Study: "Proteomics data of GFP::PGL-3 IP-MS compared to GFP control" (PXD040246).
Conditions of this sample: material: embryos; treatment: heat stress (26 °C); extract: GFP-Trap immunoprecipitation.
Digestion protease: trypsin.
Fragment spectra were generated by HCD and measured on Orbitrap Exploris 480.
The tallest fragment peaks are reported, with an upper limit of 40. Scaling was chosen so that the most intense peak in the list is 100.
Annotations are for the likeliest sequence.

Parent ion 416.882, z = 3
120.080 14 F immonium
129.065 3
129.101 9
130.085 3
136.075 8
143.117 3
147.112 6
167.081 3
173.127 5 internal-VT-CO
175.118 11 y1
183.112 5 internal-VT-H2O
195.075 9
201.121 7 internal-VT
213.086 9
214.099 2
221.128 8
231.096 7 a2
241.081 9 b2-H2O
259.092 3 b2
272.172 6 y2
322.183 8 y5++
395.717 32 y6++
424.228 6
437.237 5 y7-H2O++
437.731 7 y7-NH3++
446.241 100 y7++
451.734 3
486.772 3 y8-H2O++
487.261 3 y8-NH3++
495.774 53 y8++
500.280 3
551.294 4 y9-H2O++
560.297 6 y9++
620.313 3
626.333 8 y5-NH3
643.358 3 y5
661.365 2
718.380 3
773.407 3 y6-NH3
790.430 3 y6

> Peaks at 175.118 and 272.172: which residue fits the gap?
The gap is 97.054, which matches proline (P), residue mass 97.053.

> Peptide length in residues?
A total of 10 residues.

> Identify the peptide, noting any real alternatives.
EEVTFNTRPR (confidence 99%)

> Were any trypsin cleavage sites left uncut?
No.

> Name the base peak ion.
The peak at m/z 446.241 comes from y7++, that is, the last 7 residues (TFNTRPR), charge 2+.

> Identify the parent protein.
5'-3' exoribonuclease 1 (xrn-1, Q9BHK7), residues 226 to 235.

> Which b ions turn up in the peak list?
b2.